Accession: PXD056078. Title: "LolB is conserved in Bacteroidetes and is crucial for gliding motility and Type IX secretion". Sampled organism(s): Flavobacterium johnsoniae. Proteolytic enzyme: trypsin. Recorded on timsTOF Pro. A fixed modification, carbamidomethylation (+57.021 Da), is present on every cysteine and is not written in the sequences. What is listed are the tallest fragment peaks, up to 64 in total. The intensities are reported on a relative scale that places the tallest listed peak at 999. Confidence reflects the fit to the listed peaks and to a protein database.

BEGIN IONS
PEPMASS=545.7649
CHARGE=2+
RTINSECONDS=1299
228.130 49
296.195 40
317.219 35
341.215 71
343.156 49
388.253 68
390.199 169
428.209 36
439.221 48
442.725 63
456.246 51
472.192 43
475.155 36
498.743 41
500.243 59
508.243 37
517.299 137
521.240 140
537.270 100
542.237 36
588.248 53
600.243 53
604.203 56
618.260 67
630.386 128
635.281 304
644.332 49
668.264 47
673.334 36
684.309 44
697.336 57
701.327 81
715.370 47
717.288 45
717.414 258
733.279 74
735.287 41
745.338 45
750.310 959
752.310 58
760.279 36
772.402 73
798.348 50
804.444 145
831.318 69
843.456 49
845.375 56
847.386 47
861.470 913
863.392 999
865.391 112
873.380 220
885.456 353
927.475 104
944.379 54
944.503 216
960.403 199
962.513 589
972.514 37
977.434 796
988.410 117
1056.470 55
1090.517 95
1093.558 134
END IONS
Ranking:
* INIDNMNEK 99%
Modified residues: none
Chemical formula: C44H75N13O17S
Backbone bonds with an ion: 6 of 8
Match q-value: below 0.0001
Organism: Flavobacterium johnsoniae
Neutral mass: 1089.515 Da
Order taken from the database: N7-K9
Peak assignments: {"390.199": "y3+", "521.240": "y4+", "635.281": "y5+", "750.310": "y6+", "863.392": "y7+", "977.434": "y8+", "228.130": "b2+", "341.215": "b3+", "456.246": "b4+", "701.327": "b6+", "618.260": "y5-NH3+", "733.279": "y6-NH3+", "845.375": "y7-H2O+", "960.403": "y8-NH3+", "439.221": "b4-NH3+", "684.309": "b6-NH3+", "798.348": "b7-NH3+", "673.334": "a6+", "1090.517": "parent+"}